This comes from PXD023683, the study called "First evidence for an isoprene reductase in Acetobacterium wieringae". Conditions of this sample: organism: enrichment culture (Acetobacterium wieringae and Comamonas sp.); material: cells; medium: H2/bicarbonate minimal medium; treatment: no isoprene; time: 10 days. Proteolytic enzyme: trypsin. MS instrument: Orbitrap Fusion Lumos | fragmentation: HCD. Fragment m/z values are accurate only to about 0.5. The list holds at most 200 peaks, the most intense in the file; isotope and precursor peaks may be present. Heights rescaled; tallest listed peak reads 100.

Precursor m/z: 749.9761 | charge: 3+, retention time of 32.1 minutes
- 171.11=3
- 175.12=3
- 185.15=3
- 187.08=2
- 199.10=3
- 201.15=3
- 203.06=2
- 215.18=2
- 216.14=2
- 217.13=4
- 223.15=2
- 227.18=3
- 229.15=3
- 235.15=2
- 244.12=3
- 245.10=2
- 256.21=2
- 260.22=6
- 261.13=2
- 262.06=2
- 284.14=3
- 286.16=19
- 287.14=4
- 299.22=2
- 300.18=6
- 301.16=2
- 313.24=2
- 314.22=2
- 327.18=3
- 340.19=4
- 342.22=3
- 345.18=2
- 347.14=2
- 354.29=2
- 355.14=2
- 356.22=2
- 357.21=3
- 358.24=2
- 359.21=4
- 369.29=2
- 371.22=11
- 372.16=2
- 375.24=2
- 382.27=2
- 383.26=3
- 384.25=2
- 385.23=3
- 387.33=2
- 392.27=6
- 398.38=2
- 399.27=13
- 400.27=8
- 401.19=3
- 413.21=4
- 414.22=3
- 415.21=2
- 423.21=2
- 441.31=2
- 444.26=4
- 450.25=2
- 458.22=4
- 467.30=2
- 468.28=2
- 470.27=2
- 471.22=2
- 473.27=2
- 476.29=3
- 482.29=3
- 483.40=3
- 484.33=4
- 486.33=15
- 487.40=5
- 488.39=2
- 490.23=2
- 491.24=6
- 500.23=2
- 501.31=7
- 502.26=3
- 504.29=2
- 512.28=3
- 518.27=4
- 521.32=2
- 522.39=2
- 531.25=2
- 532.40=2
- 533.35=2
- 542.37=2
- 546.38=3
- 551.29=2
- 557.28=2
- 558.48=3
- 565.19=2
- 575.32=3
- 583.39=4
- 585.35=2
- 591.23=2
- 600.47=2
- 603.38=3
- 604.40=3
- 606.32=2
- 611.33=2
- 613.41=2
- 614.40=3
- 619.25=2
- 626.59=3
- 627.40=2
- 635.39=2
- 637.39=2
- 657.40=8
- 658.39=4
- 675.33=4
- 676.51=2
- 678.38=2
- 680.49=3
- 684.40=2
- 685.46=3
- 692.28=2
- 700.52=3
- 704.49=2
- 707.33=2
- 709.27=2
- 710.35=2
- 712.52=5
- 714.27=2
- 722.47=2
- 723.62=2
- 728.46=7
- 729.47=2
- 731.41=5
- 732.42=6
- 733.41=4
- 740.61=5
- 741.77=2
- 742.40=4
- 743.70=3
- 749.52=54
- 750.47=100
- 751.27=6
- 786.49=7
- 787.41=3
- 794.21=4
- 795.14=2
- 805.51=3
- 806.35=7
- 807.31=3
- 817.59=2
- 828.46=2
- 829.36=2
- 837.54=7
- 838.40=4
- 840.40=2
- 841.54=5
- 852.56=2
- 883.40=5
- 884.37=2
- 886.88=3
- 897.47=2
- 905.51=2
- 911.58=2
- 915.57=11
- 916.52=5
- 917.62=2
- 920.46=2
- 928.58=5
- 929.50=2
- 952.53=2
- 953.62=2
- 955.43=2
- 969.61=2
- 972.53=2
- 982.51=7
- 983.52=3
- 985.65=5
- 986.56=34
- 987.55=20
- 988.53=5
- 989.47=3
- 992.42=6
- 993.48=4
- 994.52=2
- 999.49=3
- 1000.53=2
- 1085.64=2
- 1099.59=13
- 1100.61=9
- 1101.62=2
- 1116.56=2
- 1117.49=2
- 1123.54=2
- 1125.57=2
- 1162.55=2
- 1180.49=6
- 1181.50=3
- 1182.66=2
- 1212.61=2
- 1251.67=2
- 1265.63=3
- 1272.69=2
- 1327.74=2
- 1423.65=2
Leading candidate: AGSEMVSYGDAGMSVMEM(ox)SHR [very strong, 98%]
Molecular formula: C89H142N26O34S4
Mass error: +0.0 ppm
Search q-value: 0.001
Precursor neutral mass: 2246.906 Da
Residues whose order the peaks leave open: A1-S3, G9-D10, S19-H20
Peak identities: 399.27: y3, 837.54: y15²⁺, 806.35: y6, 992.42: y8, 1180.49: y10, 712.52: y13²⁺, 794.21: y14²⁺, 675.33: y5, 993.48: y8 13C, 458.22: b5-H2O, 476.29: b5, 886.88: y16²⁺, 1181.50: y10 13C, 575.32: b6, 626.59: y11²⁺, 175.12: y1, 546.38: y4, 1125.57: b12, 905.51: y7, 345.18: b4, 1251.67: y11, 216.14: b3, 1123.54: y9, 676.51: y5 13C, 1423.65: y13